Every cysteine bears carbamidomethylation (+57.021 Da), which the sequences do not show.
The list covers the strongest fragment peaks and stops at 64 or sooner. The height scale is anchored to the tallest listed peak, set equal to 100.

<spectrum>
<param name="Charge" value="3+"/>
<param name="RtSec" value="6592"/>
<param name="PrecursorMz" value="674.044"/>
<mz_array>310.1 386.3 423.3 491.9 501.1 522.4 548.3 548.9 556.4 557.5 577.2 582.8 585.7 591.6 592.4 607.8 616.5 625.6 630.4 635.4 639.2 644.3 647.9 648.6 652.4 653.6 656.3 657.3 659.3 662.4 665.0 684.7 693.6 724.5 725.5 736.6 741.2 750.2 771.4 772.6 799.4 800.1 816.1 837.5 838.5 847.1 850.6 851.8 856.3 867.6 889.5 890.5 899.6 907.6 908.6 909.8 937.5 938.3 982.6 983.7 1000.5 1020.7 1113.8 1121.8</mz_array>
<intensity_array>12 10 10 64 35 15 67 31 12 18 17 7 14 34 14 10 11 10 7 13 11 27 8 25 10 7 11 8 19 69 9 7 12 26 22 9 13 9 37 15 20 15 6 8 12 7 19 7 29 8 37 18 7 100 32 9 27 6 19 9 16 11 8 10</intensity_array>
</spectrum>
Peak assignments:
310.1  y2
423.3  y3
522.4  y4
635.4  y5
736.6  y6
850.6  y7
907.6  y8
1020.7  y9
1121.8  y10
625.6  y11^2
771.4  b7
386.3  b7^2
899.6  b8
1000.5  b9
501.1  b9^2
1113.8  b10
557.5  b10^2
585.7  b11^2
693.6  b13^2
750.2  b14^2
799.4  b15^2
856.3  b16^2
937.5  b17^2
982.6  b9-H2O
491.9  b9-H2O^2
548.3  b10-H2O^2
847.1  b16-H2O^2
851.8  y7 isotope
908.6  y8 isotope
983.7  b9-H2O isotope
Potential peptides:
- (+43.01)-GSRSQLVQTIGNTIVLYK - likely

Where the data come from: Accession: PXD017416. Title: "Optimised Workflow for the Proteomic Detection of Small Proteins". Sample source (organism): Bacillus subtilis subsp. subtilis str. 168. Experimental condition: strain: 168 trp+; material: cells; extract: Lys-C digest; method: LTQ Orbitrap Elite, CID. Which fragmentation method? CID. Fragment masses are of low resolution, good to about 0.5 m/z.